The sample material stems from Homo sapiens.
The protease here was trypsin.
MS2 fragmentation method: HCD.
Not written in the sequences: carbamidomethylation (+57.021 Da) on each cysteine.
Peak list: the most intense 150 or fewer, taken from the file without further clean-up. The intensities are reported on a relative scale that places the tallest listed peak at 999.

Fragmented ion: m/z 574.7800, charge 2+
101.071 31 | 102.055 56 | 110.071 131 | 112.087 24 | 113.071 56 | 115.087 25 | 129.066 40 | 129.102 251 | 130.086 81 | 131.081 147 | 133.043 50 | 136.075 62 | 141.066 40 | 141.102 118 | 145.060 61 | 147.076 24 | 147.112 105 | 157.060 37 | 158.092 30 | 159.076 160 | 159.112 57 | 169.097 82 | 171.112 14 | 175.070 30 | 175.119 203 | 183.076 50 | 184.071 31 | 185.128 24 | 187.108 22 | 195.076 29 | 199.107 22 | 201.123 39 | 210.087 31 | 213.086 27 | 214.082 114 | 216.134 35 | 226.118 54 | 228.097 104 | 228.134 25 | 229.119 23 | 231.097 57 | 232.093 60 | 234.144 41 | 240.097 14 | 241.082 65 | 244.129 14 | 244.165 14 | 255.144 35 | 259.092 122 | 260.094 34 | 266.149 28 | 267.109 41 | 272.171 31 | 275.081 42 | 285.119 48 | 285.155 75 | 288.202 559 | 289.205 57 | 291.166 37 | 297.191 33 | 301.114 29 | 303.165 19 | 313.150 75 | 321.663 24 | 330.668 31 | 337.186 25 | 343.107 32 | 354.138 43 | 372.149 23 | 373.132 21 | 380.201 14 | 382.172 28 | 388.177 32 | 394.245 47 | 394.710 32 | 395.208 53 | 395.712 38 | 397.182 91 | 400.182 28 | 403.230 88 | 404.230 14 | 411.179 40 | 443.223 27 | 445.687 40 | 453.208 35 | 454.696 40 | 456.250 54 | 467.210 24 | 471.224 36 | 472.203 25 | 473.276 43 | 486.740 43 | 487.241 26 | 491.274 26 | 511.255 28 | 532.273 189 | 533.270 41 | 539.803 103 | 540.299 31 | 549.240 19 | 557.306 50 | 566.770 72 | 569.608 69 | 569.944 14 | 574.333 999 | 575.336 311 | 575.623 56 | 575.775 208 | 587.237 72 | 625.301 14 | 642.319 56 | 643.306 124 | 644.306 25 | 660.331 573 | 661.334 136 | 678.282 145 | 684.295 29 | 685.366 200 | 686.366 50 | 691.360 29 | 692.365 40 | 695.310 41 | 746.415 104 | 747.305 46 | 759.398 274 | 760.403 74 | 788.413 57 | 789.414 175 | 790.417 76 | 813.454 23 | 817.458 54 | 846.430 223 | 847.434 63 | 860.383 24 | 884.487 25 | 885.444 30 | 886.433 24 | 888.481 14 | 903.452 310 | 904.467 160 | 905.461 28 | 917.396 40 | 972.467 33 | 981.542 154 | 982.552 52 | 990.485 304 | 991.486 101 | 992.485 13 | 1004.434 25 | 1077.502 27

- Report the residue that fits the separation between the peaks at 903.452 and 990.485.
  The interval measures 87.033 and matches serine (S), residue mass 87.032.

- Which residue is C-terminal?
  R, arginine.

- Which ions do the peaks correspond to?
  175.119 y1 +R | 288.202 y2 +L | 403.230 y3 +D | 532.273 y4 +E | 660.331 y5 +Q | 330.668 y5++ | 759.398 y6 +V | 380.201 y6++ | 846.430 y7 +S | 903.452 y8 +G | 990.485 y9 +S | 159.076 b2 +AS | 158.092 y1-NH3 | 642.319 y5-H2O | 643.306 y5-NH3 | 321.663 y5-H2O++ | 885.444 y8-H2O | 886.433 y8-NH3 | 443.223 y8-H2O++ | 972.467 y9-H2O | 486.740 y9-H2O++ | 141.066 b2-H2O | 228.097 b3-H2O | 285.119 b4-H2O | 372.149 b5-H2O | 471.224 b6-H2O | 131.081 a2 | 145.060 int SG | 147.076 int SS-CO | 157.060 int SS-H2O | 159.112 int SV-CO | 169.097 int SV-H2O | 175.070 int SS | 187.108 int SV | 201.123 int DL-CO | 214.082 int SSG-H2O | 226.118 int GSV-H2O | 228.134 int VQ | 229.119 int DL | 232.093 int SSG | 244.129 int GSV | 373.132 int QED | 472.203 int VQED | 101.071 imm Q | 102.055 imm E | 112.087 imm R-NH3 | 289.205 y2 iso1 | 404.230 y3 iso1 | 487.241 y9-H2O++ iso1 | 644.306 y5-NH3 iso1 | 661.334 y5 iso1 | 760.403 y6 iso1 | 847.434 y7 iso1 | 991.486 y9 iso1 | 992.485 y9 iso2

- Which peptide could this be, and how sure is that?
  ASSGSVQEDLR (0.99)

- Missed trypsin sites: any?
  No site was missed.

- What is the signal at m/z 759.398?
  The peak at m/z 759.398 belongs to y6, i.e. the last 6 residues (VQEDLR), charge 1+.